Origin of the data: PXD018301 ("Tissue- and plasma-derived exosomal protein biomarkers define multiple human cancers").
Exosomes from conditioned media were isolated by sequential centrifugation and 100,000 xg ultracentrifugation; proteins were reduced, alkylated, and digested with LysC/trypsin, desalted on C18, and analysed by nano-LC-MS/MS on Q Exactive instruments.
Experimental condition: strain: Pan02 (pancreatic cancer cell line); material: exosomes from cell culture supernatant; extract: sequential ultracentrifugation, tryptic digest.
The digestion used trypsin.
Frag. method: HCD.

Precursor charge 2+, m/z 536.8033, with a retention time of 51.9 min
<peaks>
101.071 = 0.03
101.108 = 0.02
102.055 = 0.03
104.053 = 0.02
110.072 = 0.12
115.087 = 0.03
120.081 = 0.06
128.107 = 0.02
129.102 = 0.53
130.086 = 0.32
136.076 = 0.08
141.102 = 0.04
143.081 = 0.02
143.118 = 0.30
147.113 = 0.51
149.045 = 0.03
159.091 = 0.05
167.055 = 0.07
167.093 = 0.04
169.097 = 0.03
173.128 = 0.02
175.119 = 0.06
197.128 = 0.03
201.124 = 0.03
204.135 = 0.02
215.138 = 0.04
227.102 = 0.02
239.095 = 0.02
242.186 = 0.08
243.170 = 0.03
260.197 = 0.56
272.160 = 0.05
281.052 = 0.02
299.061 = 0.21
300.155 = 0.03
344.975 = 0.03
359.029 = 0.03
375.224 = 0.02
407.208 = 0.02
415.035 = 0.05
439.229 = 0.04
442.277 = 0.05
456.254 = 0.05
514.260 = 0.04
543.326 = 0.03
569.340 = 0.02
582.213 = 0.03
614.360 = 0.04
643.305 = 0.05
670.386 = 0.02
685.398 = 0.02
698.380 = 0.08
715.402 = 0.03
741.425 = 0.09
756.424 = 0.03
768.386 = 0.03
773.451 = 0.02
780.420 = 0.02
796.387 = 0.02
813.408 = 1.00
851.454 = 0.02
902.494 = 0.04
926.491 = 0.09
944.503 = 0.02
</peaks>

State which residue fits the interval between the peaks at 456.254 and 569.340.
The separation is 113.086, consistent with leucine or isoleucine (L/I) at residue mass 113.084.

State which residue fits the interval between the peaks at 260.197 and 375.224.
The distance between the peaks is 115.027, which fits the residue mass of aspartate (D), 115.027.

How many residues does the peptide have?
Number of residues: 8.

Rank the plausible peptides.
(cam)-LERLEDLK
Reliability: 85%
Also possible: anything else (15%)

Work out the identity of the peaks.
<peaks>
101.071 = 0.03 [none]
101.108 = 0.02 [K immonium]
102.055 = 0.03 [E immonium]
104.053 = 0.02 [none]
110.072 = 0.12 [none]
115.087 = 0.03 [none]
120.081 = 0.06 [none]
128.107 = 0.02 [none]
129.102 = 0.53 [y1-H2O]
130.086 = 0.32 [y1-NH3]
136.076 = 0.08 [none]
141.102 = 0.04 [none]
143.081 = 0.02 [none]
143.118 = 0.30 [a1]
147.113 = 0.51 [y1]
149.045 = 0.03 [none]
159.091 = 0.05 [none]
167.055 = 0.07 [none]
167.093 = 0.04 [none]
169.097 = 0.03 [none]
173.128 = 0.02 [none]
175.119 = 0.06 [none]
197.128 = 0.03 [none]
201.124 = 0.03 [none]
204.135 = 0.02 [none]
215.138 = 0.04 [none]
227.102 = 0.02 [none]
239.095 = 0.02 [none]
242.186 = 0.08 [y2-H2O]
243.170 = 0.03 [y2-NH3]
260.197 = 0.56 [y2]
272.160 = 0.05 [a2]
281.052 = 0.02 [none]
299.061 = 0.21 [none]
300.155 = 0.03 [b2]
344.975 = 0.03 [none]
359.029 = 0.03 [none]
375.224 = 0.02 [y3]
407.208 = 0.02 [b6++]
415.035 = 0.05 [none]
439.229 = 0.04 [b3-NH3]
442.277 = 0.05 [none]
456.254 = 0.05 [b3]
514.260 = 0.04 [int. RLED]
543.326 = 0.03 [none]
569.340 = 0.02 [b4]
582.213 = 0.03 [none]
614.360 = 0.04 [none]
643.305 = 0.05 [none]
670.386 = 0.02 [a5]
685.398 = 0.02 [none]
698.380 = 0.08 [b5]
715.402 = 0.03 [none]
741.425 = 0.09 [none]
756.424 = 0.03 [y6-NH3]
768.386 = 0.03 [none]
773.451 = 0.02 [y6]
780.420 = 0.02 [none]
796.387 = 0.02 [b6-NH3]
813.408 = 1.00 [b6]
851.454 = 0.02 [none]
902.494 = 0.04 [y7]
926.491 = 0.09 [b7]
944.503 = 0.02 [none]
</peaks>